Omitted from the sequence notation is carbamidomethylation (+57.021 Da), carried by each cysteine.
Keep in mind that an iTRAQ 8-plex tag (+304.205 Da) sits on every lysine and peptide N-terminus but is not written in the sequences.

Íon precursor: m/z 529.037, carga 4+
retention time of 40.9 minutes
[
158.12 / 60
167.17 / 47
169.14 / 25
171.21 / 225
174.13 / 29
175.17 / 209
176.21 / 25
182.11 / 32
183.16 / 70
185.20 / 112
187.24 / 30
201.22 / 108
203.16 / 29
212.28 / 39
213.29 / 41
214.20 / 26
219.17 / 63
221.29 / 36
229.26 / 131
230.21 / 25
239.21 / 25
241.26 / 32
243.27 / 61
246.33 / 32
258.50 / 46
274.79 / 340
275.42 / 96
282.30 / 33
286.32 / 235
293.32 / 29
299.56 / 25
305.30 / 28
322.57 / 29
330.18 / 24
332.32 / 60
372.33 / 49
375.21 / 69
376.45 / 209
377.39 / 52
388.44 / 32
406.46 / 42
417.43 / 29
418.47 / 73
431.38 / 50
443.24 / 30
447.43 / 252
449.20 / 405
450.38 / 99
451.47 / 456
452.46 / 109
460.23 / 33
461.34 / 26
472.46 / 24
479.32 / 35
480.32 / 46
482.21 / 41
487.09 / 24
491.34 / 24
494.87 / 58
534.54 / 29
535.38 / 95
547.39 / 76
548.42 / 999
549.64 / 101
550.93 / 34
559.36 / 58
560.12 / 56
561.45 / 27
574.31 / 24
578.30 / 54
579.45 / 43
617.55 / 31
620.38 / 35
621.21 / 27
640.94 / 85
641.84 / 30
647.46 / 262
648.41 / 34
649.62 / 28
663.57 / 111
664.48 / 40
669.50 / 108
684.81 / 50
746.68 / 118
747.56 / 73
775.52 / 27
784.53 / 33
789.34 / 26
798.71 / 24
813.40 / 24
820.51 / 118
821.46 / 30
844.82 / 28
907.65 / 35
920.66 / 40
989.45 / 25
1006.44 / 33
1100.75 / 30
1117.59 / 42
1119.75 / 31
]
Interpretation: AAAEVNQEYGLDPK
P(correct): 0.99
Elemental formula: C79[13C]14H149N23[15N]2O30
Intensity explained: 41%
Bonds covered: 9 of 13
Protein: Fumarate hydratase, mitochondrial (Fh, P14408)
Residues: 99-112
Precursor neutral mass: 2112.119 Da
Residues whose order the peaks leave open: A3-E4, N6-Y9
What each peak is: 451.47 = y1; 548.42 = y2; 274.79 = y2++; 663.57 = y3; 376.45 = b1; 447.43 = b2; 647.46 = b4; 746.68 = b5; 640.94 = b9++; 669.50 = b10++; 377.39 = b1 13C; 452.46 = y1 13C; 648.41 = b4 13C; 664.48 = y3 13C; 747.56 = b5 13C

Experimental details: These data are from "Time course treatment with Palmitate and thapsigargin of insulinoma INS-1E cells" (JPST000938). The origin of the sample is Rattus rattus. Experimental condition: material: INS-1E insulinoma cells; strain: INS-1E. Protease used: trypsin. Precursors were fragmented using CID; instrument: LTQ Orbitrap Velos. Fragment m/z values are accurate only to about 0.5.